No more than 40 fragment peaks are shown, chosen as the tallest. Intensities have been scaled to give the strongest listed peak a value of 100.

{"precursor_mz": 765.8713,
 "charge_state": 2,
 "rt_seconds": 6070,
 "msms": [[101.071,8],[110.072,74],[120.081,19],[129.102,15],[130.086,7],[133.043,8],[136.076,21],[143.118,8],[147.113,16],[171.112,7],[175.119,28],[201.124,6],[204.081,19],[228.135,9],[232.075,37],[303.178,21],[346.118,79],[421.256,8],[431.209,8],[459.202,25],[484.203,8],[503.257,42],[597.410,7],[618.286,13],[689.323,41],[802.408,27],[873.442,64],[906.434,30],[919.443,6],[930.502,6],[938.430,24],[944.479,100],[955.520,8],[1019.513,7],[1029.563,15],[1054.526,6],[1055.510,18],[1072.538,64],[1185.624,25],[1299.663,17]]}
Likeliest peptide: C[Carbamidomethyl]ANLQAAIADAEQR
Reliability: 99%
Modifications: carbamidomethylation on C1 | Molecular formula: C61H103N21O23S | Calculated monoisotopic mass: 1529.7256 Da | Precursor error: +1.6 ppm | Share of listed intensity explained: 69% | Observed mass: 1529.728 Da
Peak identities:
  175.119 y1
  303.178 y2
  503.257 y4
  618.286 y5
  689.323 y6
  802.408 y7
  873.442 y8
  944.479 y9
  1072.538 y10
  1185.624 y11
  1299.663 y12
  232.075 b2
  346.118 b3
  459.202 b4
  1054.526 y10-H2O
  1055.510 y10-NH3
  133.043 a1
  204.081 a2
  431.209 a4
  228.135 NL internal
  101.071 imm Q

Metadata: The origin of the sample is Homo sapiens. Conditions of this sample: material: stimulated saliva; extract: LysC and trypsin digest; method: nano-LC C18 reversed phase, Q Exactive HF, top12 DDA HCD. The method of fragmentation was HCD.